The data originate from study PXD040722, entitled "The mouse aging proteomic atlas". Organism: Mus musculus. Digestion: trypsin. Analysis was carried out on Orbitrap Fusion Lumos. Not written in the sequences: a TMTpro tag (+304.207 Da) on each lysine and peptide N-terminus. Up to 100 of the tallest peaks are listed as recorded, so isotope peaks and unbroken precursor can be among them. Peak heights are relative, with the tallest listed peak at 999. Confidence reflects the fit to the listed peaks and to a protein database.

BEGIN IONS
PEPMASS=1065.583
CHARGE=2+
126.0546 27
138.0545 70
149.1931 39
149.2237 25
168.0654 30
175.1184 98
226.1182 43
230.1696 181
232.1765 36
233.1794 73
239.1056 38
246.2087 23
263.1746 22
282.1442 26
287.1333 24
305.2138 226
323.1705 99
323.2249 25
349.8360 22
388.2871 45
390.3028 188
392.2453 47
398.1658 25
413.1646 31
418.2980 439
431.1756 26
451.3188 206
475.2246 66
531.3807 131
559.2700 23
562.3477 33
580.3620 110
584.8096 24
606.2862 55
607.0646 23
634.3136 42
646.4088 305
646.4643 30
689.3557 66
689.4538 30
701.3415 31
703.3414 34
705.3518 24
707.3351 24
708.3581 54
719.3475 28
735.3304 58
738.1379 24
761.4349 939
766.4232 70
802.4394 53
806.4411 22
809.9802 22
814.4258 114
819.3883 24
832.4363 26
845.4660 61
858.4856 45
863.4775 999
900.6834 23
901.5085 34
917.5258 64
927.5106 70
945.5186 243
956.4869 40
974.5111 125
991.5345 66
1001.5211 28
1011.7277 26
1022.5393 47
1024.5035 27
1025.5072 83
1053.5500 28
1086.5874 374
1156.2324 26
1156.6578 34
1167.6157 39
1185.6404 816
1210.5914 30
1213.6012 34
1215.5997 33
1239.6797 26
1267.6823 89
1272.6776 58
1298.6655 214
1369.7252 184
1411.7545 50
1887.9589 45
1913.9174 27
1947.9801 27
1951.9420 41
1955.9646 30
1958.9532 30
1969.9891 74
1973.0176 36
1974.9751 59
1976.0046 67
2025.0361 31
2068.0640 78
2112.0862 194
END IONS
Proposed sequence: ILDDPSPPQPGEEK
Confidence: 0.99
Chemical formula: C82[13C]14H154N18[15N]4O31
Theoretical neutral mass: 2129.1501 Da
Matched intensity: 62%
Bonds covered: 11 of 13
Protein match: Carnitine O-palmitoyltransferase 1, muscle isoform (Cpt1b, Q924X2)
Organism: Mus musculus
Measured neutral mass: 2129.151 Da
Order taken from the database: G11-E12
Fragment ions:
| m/z | ion |
|---|---|
| 451.3188 | y1 |
| 580.3620 | y2 |
| 766.4232 | y4 |
| 863.4775 | y5 |
| 991.5345 | y6 |
| 1185.6404 | y8 |
| 1272.6776 | y9 |
| 1369.7252 | y10 |
| 418.2980 | b1 |
| 531.3807 | b2 |
| 646.4088 | b3 |
| 761.4349 | b4 |
| 858.4856 | b5 |
| 945.5186 | b6 |
| 1267.6823 | b9 |
| 562.3477 | y2-H2O |
| 845.4660 | y5-H2O |
| 974.5111 | y6-NH3 |
| 584.8096 | y8-NH3 2+ |
| 927.5106 | b6-H2O |
| 390.3028 | a1 |
| 917.5258 | a6 |
| 1239.6797 | a9 |
| 226.1182 | internal PQ |
| 282.1442 | internal PSP |
| 323.1705 | internal PPQ |
| 413.1646 | internal PGEE |
| 606.2862 | internal PPQPGE |
| 305.2138 | whole tag |